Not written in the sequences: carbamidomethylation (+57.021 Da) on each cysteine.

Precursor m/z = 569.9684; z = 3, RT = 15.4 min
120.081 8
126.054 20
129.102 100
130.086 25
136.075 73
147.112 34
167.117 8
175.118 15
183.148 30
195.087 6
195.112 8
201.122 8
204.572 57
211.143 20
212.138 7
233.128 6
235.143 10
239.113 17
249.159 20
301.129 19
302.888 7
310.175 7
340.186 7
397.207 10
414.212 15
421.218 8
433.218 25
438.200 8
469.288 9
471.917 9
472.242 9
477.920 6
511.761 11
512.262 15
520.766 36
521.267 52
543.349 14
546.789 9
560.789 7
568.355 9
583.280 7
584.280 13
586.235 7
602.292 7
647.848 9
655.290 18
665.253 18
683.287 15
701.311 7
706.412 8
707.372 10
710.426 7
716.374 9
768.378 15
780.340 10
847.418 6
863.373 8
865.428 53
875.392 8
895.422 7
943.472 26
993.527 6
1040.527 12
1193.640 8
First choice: IYHTSIKPLEQ(deam)SYK
Reliability: 0.98
Not ruled out: none close
Formula: C79H122N18O24; Error: -2.7 ppm; Matched intensity: 45%; Cleavages seen: 11 of 13; Protein match: Sarcalumenin (Srl, Q7TQ48); Protein positions: 62-75; Order taken from the database: I1-Y2, E10-Q11
Explained peaks: y(1)-H2O (129.102), y(1)-NH3 (130.086), immonium Y (136.075), y(1) (147.112), a(2) (249.159), y(2) (310.175), internal PLE (340.186), y(3) (397.207), b(3) (414.212), y(7)++ (433.218), y(12)+++ (477.920), b(5)-H2O (584.280), b(5) (602.292), y(11)++ (647.848), y(5) (655.290), y(12)-H2O++ (707.372), y(12)++ (716.374), y(6) (768.378), y(7)-H2O (847.418), y(7) (865.428), y(8) (993.527), y(10) (1193.640)

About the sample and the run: Sample: Mus musculus. Sample conditions: genotype: wild type; treatment: anti-MCCA antibody pull-down. Protein digestion was performed with trypsin. Spectra were acquired by HCD fragmentation; the instrument was Q Exactive.